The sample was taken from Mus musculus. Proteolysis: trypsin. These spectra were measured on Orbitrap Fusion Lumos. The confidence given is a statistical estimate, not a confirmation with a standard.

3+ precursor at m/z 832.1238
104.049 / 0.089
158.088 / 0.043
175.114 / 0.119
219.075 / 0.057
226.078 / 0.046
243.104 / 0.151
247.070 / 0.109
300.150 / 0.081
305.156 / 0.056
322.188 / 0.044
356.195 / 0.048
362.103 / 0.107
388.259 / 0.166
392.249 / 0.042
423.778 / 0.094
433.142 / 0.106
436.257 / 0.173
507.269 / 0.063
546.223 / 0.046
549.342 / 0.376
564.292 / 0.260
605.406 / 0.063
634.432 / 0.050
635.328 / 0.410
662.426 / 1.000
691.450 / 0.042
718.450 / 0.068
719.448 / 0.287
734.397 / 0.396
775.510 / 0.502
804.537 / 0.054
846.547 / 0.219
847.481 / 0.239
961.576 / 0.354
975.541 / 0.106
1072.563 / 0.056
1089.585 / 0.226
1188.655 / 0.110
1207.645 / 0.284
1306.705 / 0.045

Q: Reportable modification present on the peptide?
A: Yes. On the peptide: a TMTpro tag on the N-terminus.

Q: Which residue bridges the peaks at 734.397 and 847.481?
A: Here the gap is 113.084, a match for leucine or isoleucine (L/I) with its residue mass of 113.084.

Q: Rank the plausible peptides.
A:
#1 [TMTpro]-MLLLADMDVVNQLVAGGQFR [99%]

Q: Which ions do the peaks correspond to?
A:
322.188,y2+ +FR
507.269,y4+ +GQ
564.292,y5+ +G
635.328,y6+ +A
734.397,y7+ +V
847.481,y8+ +L
975.541,y9+ +Q
1089.585,y10+ +N
1188.655,y11+ +V
436.257,b1+ +[TMTpro]-M
549.342,b2+ +L
662.426,b3+ +L
775.510,b4+ +L
846.547,b5+ +A
961.576,b6+ +D
1207.645,b8+ +MD
1306.705,b9+ +V
1072.563,y10-NH3+
634.432,a3+
356.195,NQL internal
362.103,DMD internal
433.142,ADMD internal

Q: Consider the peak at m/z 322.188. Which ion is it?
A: m/z 322.188 = y2+; the last 2 residues (FR), charge 1+.

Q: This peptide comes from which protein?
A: Synaptophysin (Syp, Q62277), residues 1 to 20.